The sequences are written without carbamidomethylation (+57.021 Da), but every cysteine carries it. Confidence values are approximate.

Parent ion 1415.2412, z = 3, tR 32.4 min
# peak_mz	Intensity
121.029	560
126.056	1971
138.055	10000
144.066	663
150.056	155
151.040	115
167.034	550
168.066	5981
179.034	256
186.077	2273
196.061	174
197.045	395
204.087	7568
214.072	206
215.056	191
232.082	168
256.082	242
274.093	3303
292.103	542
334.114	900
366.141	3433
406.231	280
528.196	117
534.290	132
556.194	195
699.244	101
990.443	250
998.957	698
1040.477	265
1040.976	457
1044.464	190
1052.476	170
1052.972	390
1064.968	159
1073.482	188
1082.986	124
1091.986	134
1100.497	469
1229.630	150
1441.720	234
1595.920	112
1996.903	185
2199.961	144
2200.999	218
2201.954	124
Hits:
- N[Glycan:HexNAc5Hex4NeuAc2]GSHCPDKFCLFQSATK with an M+1 precursor (prob. 90%)
Mods: an N-glycan of composition HexNAc5Hex4NeuAc2 on N1
Chemical formula: C171H268N32O88S2
Monoisotopic mass: 4241.6921 Da
Matched intensity: 80%
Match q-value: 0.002
Observed mass: 4242.702 Da (M+1 peak)
Residues the ladder does not order: N1-C5, P6-D7, K8-F12, S14-K17
Labelled peaks:
m/z 138.055: HexNAc fragment
m/z 204.087: HexNAc
m/z 168.066: HexNAc-2H2O
m/z 366.141: HexHexNAc
m/z 274.093: NeuAc-H2O
m/z 186.077: HexNAc-H2O
m/z 998.957: Y0++
m/z 144.066: HexNAc fragment
m/z 292.103: NeuAc
m/z 1100.497: Y1++
m/z 406.231: y4
m/z 1441.720: y12
m/z 556.194: b5
m/z 1996.903: Y0
m/z 1229.630: y10
m/z 534.290: y5
m/z 528.196: Hex2HexNAc

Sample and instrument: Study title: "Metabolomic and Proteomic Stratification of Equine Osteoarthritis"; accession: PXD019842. The sample under study is from Equus caballus. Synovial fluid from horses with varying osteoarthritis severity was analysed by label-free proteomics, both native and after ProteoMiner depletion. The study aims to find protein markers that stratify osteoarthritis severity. For digestion, trypsin was used. Data acquired on Q Exactive.